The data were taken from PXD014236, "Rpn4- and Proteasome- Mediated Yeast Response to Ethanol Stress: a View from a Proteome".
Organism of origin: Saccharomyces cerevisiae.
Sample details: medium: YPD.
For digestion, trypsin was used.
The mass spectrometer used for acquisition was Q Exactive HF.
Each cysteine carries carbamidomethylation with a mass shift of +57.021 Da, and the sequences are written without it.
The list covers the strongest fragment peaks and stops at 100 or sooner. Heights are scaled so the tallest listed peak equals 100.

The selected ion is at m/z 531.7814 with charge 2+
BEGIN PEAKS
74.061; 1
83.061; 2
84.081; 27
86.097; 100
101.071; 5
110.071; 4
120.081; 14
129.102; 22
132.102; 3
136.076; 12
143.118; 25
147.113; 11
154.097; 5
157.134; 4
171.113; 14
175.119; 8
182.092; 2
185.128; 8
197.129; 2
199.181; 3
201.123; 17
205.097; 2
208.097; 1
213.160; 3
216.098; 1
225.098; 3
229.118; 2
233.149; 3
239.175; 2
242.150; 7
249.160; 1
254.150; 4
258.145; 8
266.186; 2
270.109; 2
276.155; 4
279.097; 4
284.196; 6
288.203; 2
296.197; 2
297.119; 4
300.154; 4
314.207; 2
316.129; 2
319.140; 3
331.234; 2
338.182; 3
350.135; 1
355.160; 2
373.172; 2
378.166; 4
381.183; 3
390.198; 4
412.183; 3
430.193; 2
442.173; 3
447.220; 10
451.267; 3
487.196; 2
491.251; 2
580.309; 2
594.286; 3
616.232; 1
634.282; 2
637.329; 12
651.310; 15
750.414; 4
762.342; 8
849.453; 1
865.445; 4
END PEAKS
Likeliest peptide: GLLQGFGNEK
Estimated probability: 99%
Modifications: none | Molecular formula: C47H75N13O15 | Bonds covered: 8 of 9 | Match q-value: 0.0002 | Protein's organism: Saccharomyces cerevisiae | Termini: one end was not made by the enzyme | Residues whose order the peaks leave open: G1-L2
Labelled peaks: 147.113 = y1+, 276.155 = y2+, 390.198 = y3+, 447.220 = y4+, 594.286 = y5+, 651.310 = y6+, 171.113 = b2+, 284.196 = b3+, 129.102 = y1-H2O+, 258.145 = y2-H2O+, 373.172 = y3-NH3+, 430.193 = y4-NH3+, 634.282 = y6-NH3+, 762.342 = y7-NH3+, 381.183 = y7-H2O++, 266.186 = b3-H2O+, 451.267 = b5-H2O+, 143.118 = a2+, 205.097 = internal-GF, 242.150 = internal-LQ, 319.140 = internal-FGN, 84.081 = Imm-K-NH3, 86.097 = Imm-L/I, 101.071 = Imm-Q, 120.081 = Imm-F